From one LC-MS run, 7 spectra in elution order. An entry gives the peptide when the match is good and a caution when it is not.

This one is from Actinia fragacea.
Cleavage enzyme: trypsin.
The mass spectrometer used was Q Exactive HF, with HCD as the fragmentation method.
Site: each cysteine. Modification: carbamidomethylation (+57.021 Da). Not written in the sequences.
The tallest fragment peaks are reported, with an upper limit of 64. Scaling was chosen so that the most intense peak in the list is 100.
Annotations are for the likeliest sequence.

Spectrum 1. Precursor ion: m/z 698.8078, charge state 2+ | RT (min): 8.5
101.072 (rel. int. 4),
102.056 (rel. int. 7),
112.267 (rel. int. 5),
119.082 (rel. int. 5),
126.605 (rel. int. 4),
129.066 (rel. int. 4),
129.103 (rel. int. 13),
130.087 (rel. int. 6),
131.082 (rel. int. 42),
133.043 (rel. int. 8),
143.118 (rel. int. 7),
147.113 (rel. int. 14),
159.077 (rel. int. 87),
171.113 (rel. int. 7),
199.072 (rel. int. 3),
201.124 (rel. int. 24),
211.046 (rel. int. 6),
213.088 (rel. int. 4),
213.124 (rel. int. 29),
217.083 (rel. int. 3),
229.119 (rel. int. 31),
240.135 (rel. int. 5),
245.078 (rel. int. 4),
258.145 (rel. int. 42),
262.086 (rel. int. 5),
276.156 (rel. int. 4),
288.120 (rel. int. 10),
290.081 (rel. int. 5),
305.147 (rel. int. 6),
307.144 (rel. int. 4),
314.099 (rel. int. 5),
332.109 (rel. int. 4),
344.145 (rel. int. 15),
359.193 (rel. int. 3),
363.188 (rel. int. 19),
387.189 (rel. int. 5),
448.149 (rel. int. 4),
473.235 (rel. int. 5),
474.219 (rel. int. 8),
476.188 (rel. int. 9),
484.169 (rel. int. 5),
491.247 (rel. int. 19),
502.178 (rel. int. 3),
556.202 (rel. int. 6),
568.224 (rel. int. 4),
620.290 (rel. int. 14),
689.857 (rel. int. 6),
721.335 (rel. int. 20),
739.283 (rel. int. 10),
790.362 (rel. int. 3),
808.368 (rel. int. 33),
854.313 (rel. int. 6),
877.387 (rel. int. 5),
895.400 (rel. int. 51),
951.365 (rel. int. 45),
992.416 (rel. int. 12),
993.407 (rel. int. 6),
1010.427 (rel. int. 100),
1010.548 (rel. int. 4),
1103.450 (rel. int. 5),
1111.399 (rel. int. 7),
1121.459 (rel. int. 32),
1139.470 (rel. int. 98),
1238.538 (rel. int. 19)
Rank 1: no reliable match
Observed mass: 1395.601 Da

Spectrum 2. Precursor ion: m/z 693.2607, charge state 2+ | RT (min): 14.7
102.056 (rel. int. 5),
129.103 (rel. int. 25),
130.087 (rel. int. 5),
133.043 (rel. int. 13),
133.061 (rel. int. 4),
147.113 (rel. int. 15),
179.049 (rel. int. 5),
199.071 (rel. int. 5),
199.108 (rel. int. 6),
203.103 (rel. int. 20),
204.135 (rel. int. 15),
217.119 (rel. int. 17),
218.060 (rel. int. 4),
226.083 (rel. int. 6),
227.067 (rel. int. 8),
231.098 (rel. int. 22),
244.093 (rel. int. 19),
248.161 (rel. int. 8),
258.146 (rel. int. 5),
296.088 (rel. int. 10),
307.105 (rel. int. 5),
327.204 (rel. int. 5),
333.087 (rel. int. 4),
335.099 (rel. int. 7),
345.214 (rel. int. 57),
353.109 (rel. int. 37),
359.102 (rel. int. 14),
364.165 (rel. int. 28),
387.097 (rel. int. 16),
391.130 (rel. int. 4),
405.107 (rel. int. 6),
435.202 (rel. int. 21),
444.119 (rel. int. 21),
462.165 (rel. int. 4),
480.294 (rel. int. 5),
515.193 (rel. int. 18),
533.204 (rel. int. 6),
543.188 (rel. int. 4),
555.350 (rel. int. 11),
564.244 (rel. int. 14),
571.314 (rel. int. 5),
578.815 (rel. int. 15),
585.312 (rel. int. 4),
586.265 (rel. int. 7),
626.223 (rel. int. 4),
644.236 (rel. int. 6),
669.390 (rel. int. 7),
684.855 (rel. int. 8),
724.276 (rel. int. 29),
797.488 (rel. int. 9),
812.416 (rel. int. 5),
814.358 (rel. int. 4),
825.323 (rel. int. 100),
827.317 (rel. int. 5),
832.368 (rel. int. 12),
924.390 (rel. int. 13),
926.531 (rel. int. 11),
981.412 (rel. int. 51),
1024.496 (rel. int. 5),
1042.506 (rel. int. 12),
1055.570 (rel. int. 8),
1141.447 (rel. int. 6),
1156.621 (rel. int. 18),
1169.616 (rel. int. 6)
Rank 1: no reliable match
Observed mass: 1384.507 Da

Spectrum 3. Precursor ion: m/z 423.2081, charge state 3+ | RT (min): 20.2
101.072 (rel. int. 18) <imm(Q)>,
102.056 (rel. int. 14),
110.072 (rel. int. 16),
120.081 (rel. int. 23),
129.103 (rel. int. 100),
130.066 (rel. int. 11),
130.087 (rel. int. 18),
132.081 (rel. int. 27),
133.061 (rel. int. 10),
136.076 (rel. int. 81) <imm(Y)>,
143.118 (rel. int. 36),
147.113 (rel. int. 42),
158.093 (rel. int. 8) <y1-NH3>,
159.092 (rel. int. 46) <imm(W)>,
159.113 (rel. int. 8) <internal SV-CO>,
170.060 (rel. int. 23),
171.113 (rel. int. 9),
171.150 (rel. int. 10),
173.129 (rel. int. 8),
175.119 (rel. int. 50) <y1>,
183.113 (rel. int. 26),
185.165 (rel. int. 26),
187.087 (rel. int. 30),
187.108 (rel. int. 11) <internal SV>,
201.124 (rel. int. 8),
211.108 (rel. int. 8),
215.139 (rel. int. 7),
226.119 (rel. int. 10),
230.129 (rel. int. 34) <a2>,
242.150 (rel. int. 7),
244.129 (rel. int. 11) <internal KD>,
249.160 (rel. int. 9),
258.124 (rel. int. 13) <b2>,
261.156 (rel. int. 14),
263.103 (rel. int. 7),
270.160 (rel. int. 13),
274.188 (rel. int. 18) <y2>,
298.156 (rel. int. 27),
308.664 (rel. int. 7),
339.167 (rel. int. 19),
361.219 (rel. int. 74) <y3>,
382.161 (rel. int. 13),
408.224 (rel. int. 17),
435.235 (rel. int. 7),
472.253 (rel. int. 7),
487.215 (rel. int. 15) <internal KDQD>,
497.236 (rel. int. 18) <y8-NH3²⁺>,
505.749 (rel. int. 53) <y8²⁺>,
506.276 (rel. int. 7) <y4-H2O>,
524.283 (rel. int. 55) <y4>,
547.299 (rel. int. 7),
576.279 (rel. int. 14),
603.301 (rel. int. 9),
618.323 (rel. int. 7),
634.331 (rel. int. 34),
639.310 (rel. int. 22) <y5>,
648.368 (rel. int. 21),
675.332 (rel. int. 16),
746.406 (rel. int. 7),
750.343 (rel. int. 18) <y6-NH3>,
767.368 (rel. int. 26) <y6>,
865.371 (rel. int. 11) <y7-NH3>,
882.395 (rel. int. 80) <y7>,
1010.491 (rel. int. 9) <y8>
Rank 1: AWKDQDYSVR
Certainty: very strong, 99%
Alternatives: none
Intensity explained: 49% | Observed mass: 1266.602 Da

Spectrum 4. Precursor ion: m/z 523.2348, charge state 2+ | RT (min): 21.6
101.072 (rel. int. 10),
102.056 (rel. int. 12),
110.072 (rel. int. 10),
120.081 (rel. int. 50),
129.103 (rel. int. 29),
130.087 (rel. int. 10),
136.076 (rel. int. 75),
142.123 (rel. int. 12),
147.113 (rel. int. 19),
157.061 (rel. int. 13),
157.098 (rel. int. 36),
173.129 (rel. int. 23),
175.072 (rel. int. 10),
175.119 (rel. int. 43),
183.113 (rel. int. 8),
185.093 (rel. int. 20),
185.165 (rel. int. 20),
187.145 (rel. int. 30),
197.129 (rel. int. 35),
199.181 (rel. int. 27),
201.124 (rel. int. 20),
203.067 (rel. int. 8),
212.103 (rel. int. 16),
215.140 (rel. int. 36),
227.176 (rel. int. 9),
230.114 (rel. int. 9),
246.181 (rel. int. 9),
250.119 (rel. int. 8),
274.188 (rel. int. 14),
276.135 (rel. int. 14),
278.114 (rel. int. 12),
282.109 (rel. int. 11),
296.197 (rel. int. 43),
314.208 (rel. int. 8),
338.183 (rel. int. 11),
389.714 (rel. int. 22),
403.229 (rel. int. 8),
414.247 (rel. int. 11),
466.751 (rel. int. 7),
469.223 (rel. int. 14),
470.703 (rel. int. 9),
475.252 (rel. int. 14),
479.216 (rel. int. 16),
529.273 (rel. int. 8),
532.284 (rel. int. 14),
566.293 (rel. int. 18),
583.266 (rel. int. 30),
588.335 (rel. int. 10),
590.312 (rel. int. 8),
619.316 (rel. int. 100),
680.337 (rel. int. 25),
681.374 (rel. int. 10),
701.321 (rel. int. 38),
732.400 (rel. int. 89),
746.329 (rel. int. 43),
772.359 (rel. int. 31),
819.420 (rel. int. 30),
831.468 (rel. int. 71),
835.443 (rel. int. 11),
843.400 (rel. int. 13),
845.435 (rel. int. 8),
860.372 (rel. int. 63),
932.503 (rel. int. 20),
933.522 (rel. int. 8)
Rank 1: not identified
Observed mass: 1044.455 Da

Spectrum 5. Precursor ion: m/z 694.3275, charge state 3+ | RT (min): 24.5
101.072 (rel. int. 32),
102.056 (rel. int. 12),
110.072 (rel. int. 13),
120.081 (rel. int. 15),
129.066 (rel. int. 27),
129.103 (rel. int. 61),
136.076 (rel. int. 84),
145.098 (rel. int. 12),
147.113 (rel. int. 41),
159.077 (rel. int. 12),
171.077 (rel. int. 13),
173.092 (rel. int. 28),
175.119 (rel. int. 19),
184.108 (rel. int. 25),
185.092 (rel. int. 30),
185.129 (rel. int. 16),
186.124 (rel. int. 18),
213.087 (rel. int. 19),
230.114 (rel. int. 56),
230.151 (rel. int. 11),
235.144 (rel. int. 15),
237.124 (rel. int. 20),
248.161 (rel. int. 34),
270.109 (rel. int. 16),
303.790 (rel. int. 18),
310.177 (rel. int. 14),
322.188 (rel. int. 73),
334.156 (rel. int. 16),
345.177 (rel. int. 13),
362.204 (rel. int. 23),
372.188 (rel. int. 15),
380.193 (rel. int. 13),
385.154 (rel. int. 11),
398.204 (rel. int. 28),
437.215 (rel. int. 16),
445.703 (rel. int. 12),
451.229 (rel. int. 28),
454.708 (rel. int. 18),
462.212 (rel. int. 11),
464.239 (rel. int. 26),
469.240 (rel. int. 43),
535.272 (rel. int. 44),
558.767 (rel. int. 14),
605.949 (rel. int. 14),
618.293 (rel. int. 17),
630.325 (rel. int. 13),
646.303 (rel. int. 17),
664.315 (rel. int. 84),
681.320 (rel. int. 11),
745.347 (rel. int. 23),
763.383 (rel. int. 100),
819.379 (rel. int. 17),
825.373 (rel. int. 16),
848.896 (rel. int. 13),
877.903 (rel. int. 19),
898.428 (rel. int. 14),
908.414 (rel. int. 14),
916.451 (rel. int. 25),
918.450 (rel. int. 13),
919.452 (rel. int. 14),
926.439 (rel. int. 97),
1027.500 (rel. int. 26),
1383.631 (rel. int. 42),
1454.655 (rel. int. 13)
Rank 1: no confident match
Observed mass: 2079.961 Da

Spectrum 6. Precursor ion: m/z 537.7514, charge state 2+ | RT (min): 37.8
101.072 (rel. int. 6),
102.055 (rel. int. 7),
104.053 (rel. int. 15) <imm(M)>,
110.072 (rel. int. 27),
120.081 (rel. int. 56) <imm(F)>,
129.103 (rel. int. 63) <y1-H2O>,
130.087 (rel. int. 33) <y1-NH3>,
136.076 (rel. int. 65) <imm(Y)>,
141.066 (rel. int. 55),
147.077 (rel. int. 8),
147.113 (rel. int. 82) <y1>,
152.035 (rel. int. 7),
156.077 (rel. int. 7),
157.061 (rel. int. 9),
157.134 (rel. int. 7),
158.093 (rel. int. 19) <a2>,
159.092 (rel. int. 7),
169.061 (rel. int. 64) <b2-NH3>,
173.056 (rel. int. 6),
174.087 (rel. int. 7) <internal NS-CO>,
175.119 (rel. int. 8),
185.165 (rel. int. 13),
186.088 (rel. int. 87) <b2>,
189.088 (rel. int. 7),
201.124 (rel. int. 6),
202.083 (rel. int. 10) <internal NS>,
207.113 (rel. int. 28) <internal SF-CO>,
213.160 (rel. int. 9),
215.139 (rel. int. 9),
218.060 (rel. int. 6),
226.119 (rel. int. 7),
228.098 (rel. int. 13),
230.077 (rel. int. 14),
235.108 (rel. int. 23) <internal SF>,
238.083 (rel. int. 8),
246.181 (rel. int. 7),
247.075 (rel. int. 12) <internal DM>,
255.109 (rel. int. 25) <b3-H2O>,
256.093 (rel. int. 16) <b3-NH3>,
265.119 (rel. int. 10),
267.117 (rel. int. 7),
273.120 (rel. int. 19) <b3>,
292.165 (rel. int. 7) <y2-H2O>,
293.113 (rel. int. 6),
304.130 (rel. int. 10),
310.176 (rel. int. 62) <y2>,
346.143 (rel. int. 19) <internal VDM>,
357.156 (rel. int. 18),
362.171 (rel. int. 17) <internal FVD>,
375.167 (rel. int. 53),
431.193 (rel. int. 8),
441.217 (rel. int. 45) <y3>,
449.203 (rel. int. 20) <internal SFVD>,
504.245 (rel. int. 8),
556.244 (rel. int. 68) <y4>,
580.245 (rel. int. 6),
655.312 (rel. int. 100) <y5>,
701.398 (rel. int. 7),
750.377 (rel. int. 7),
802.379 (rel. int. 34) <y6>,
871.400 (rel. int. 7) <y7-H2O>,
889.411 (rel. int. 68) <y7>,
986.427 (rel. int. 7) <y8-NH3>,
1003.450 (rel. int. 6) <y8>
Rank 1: ANSFVDMYK
Certainty: very strong, 99%
Alternatives: none
Intensity explained: 73% | Observed mass: 1073.488 Da

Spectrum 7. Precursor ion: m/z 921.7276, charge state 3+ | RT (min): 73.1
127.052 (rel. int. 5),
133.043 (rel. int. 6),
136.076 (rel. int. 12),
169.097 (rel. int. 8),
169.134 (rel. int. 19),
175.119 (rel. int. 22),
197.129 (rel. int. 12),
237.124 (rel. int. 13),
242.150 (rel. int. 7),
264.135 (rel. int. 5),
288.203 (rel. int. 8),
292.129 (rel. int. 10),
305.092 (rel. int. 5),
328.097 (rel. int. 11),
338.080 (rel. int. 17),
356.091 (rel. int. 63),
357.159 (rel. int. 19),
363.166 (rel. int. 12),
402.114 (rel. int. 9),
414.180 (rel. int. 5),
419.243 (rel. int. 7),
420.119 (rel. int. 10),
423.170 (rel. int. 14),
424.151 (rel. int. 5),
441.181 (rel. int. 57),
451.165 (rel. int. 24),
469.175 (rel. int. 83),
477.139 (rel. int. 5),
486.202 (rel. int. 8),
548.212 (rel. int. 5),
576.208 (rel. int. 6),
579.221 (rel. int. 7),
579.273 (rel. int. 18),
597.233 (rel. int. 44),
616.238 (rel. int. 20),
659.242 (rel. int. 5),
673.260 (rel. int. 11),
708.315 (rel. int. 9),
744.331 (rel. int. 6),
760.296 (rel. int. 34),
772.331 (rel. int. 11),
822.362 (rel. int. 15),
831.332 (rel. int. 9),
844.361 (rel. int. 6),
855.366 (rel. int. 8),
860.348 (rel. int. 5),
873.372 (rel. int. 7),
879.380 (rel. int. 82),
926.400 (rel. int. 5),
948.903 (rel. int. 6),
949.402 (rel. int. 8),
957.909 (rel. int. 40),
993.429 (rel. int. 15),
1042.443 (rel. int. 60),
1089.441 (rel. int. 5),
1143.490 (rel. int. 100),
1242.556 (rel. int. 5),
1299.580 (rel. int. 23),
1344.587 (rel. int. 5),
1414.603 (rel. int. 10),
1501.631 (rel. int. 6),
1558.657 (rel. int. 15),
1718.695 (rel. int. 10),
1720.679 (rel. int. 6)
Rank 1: not identified
Observed mass: 2762.161 Da